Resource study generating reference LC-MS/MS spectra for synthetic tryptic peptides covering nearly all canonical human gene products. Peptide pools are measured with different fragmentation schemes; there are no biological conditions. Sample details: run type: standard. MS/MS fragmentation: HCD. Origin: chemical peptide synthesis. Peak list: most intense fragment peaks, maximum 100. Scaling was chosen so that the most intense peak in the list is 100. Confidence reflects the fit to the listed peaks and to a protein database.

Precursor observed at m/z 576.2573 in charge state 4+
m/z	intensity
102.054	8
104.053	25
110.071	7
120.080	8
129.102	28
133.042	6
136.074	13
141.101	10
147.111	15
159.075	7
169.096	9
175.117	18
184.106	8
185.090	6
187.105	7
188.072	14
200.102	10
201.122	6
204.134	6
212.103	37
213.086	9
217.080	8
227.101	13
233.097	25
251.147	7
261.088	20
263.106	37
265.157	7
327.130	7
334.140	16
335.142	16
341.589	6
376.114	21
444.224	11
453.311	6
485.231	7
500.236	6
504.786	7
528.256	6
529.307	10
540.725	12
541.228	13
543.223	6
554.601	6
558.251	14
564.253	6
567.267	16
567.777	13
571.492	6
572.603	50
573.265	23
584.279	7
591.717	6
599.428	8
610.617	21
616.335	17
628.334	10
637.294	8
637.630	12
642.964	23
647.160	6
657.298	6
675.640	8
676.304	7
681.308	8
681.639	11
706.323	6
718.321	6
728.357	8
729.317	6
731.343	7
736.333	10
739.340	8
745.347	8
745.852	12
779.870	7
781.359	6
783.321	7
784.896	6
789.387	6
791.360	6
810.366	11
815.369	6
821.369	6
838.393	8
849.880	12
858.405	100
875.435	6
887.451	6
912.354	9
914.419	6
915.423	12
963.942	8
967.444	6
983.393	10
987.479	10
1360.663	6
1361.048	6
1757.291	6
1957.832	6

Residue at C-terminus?
Arginine, written R.

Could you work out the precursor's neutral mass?
2301.000 Da = 4 × (m/z − 1.00728).

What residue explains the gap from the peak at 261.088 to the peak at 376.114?
They sit 115.026 apart, and that matches aspartate (D) (residue mass 115.027).

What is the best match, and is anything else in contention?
{"MEDPNPEENMKQQDSPKER": "99%"}

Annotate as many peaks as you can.
102.054 = Imm-E; 104.053 = Imm-M; 175.117 = y1; 233.097 = a2; 261.088 = b2; 265.157 = y4(2+); 327.130 = internal DPN; 376.114 = b3; 485.231 = y8-H2O(2+); 529.307 = y4; 572.603 = y14(3+); 610.617 = y15(3+); 616.335 = y5; 642.964 = y16(3+); 681.308 = y17(3+); 681.639 = y17(3+) iso1; 729.317 = internal PEENMK; 736.333 = y12-H2O(2+); 745.347 = y12(2+); 745.852 = y12(2+) iso1; 849.880 = y14-NH3(2+); 858.405 = y14(2+); 915.423 = y15(2+); 963.942 = y16(2+); 987.479 = y8; 1360.663 = y11